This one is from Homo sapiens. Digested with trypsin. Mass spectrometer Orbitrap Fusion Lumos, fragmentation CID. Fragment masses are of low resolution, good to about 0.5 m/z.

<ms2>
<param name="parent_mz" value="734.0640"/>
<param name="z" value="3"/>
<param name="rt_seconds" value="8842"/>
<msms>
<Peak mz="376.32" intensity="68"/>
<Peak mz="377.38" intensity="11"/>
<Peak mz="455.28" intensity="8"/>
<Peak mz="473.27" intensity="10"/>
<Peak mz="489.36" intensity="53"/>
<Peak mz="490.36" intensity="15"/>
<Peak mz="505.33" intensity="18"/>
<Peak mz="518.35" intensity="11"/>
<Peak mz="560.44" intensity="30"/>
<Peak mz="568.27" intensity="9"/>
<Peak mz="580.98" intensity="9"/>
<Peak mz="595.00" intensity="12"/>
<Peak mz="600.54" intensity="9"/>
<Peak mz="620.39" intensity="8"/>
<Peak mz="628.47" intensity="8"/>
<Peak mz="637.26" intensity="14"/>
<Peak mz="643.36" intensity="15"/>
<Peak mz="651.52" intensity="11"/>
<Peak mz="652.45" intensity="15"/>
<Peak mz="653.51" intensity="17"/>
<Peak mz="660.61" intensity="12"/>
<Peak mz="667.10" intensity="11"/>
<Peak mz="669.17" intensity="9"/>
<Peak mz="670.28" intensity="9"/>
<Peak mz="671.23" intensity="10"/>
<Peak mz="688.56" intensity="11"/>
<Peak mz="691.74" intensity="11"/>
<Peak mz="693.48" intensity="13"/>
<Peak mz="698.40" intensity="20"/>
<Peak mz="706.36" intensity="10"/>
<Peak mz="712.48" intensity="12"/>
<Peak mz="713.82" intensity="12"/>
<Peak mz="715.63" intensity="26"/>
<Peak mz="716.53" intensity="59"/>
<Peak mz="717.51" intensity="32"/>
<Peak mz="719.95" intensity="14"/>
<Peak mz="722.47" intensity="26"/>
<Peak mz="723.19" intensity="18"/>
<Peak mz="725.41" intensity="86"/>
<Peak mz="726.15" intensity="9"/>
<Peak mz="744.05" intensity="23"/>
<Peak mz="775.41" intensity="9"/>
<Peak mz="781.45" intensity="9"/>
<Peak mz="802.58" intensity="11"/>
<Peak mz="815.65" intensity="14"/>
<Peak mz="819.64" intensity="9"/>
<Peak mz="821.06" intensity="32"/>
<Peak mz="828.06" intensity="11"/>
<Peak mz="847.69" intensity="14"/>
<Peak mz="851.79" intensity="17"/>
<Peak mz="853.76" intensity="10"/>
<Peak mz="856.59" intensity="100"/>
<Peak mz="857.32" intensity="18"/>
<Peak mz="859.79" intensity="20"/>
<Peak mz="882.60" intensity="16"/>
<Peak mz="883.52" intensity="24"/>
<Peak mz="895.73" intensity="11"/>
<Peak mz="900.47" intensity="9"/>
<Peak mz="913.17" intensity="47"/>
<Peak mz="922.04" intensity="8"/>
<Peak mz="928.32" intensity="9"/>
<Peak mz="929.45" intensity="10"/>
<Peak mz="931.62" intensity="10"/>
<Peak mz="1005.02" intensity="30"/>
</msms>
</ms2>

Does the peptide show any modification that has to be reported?
Yes, the peptide has carbamidomethylation on C6 and a TMT 6/10/11-plex tag on K18.

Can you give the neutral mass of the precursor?
2199.170 Da = 3 × (m/z − 1.00728).

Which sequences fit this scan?
ALNALC(cam)DGLIDELNQALK(tmt)
Confidence: 0.99

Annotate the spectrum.
376.32 -> y1, 377.38 -> y1 isotope, 489.36 -> y2, 490.36 -> y2 isotope, 560.44 -> y3, 643.36 -> b6 or b12 2+, 688.56 -> y4, 693.48 -> y10 2+, 802.58 -> y5, 821.06 -> b15 2+, 856.59 -> b16 2+, 859.79 -> y13 2+, 913.17 -> b17 2+

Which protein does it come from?
Enoyl-CoA hydratase, mitochondrial (ECHS1, P30084), residues 57 to 74.